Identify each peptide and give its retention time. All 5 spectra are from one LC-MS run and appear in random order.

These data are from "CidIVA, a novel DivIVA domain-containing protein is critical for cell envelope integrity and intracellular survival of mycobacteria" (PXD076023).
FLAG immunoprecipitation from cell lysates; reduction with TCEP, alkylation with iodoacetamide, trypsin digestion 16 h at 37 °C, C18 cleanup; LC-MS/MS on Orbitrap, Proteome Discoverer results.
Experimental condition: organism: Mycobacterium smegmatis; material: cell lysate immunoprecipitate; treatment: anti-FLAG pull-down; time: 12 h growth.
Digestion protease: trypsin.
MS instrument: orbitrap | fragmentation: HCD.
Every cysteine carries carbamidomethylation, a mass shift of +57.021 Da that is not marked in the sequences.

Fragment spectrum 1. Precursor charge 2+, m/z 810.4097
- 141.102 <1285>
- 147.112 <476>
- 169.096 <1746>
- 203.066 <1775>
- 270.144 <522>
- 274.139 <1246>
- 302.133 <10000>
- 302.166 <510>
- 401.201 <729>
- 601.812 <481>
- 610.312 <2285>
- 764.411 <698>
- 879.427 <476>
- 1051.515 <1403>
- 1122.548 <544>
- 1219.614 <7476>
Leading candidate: SDVVPATADTSSQLTK, 99%
Interpreted peaks:
- 141.102: PA-CO internal
- 147.112: y1
- 169.096: PA internal
- 203.066: b2
- 270.144: PAT internal
- 274.139: a3
- 302.133: b3
- 401.201: b4
- 610.312: y12 2+
- 764.411: y7
- 879.427: y8
- 1051.515: y10
- 1122.548: y11
- 1219.614: y12
RT: 42.4 min

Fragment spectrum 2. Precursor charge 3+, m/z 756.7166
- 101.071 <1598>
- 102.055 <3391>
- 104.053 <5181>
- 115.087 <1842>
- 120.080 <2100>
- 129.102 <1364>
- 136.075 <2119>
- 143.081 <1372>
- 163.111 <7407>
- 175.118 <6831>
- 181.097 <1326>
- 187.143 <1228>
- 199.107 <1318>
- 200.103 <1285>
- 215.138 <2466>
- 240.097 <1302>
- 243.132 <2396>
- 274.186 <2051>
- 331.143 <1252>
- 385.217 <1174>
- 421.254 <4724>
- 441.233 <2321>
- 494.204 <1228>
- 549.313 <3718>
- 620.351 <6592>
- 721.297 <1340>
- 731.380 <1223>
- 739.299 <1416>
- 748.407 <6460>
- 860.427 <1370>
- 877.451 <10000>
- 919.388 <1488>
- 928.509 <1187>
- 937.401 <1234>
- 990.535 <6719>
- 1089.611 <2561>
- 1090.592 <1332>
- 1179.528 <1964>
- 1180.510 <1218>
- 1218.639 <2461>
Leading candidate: AAMGYTGSPTIEVLQ[Deamidated]QAQFVR, 99%
Interpreted peaks:
- 101.071: imm. Q
- 102.055: imm. E
- 104.053: imm. M
- 115.087: a2
- 120.080: imm. F
- 136.075: imm. Y
- 143.081: b2
- 175.118: y1
- 181.097: PT-H2O internal
- 187.143: TI-CO internal
- 199.107: PT internal
- 200.103: QA internal
- 215.138: TI internal
- 243.132: IE internal
- 274.186: y2
- 331.143: b4
- 421.254: y3
- 441.233: PTIE internal
- 494.204: b5
- 549.313: y4
- 620.351: y5
- 721.297: b8-H2O
- 731.380: y6-NH3
- 739.299: b8
- 748.407: y6
- 860.427: y7-NH3
- 877.451: y7
- 919.388: b10-H2O
- 937.401: b10
- 990.535: y8
- 1089.611: y9
- 1179.528: b12
- 1218.639: y10
RT: 93.6 min

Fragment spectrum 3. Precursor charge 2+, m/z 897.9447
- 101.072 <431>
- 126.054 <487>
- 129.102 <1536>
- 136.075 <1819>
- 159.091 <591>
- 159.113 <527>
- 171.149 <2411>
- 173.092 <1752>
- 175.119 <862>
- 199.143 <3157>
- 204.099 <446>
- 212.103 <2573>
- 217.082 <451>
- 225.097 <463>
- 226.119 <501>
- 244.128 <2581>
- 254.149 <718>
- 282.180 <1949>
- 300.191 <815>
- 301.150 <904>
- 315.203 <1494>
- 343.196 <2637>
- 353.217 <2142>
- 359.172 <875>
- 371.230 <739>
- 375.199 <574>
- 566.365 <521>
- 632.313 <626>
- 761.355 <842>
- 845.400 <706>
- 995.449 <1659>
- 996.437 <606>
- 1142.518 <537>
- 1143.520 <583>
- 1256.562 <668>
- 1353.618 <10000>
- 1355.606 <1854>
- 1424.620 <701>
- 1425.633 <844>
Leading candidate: VVTAAPNFAYEWAAQ[Deamidated]R, 95%
Interpreted peaks:
- 136.075: imm. Y
- 159.091: imm. W
- 171.149: a2
- 173.092: TA internal
- 175.119: y1
- 199.143: b2
- 212.103: PN internal
- 226.119: TAA-H2O internal
- 244.128: TAA internal
- 282.180: b3-H2O
- 300.191: b3
- 343.196: VTAA internal
- 353.217: b4-H2O
- 359.172: PNF internal
- 371.230: b4
- 375.199: y3
- 632.313: y5
- 761.355: y6
- 995.449: y8
- 1142.518: y9
- 1143.520: y9 isotope
- 1256.562: y10
- 1353.618: y11
RT: 83.5 min

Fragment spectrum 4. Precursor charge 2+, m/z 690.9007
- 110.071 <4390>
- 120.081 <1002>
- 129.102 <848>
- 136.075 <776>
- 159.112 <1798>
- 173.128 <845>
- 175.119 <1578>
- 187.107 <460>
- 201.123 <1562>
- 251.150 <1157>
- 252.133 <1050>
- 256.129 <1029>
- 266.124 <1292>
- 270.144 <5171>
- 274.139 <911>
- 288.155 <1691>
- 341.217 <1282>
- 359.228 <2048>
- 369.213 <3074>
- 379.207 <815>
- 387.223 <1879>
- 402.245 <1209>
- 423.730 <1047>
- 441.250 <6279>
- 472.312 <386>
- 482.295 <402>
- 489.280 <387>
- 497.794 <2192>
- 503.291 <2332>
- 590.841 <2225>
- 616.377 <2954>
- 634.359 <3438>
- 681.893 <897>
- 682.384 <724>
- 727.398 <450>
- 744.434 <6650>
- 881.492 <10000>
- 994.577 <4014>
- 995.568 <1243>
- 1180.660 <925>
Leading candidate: LSSVIHQLTGGLR, 99%
Interpreted peaks:
- 110.071: imm. H
- 159.112: SV-CO internal
- 173.128: a2
- 175.119: y1
- 187.107: SV internal
- 201.123: b2
- 251.150: IH internal
- 256.129: SSV-H2O internal
- 266.124: HQ internal
- 270.144: b3-H2O
- 274.139: SSV internal
- 288.155: b3
- 359.228: a4
- 369.213: b4-H2O
- 379.207: IHQ internal
- 387.223: b4
- 402.245: y4
- 441.250: y8 2+
- 482.295: b5-H2O
- 489.280: y9-NH3 2+
- 497.794: y9 2+
- 503.291: y5
- 590.841: y11 2+
- 616.377: y6
- 634.359: y12 2+
- 681.893: precursor-H2O 2+
- 682.384: precursor-NH3 2+
- 744.434: y7
- 881.492: y8
- 994.577: y9
RT: 59.8 min

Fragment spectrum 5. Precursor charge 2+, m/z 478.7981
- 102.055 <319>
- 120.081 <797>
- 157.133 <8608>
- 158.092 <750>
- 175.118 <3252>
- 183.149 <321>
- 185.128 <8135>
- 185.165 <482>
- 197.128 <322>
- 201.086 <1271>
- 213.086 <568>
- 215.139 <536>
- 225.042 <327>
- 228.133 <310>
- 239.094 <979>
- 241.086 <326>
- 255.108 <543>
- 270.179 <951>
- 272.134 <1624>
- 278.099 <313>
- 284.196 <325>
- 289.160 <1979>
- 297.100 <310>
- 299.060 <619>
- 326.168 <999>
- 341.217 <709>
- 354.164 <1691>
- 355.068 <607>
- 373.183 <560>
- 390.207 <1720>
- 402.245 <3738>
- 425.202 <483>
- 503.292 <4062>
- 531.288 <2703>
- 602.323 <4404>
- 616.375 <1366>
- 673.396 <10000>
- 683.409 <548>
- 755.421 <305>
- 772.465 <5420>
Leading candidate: ALVGIITNR, 99%
Interpreted peaks:
- 157.133: a2
- 158.092: y1-NH3
- 175.118: y1
- 185.128: b2
- 197.128: IT-H2O internal
- 215.139: IT internal
- 270.179: LVG internal
- 272.134: y2-NH3
- 284.196: b3
- 289.160: y2
- 341.217: b4
- 373.183: y3-NH3
- 390.207: y3
- 503.292: y4
- 616.375: y5
- 673.396: y6
- 772.465: y7
RT: 51.2 min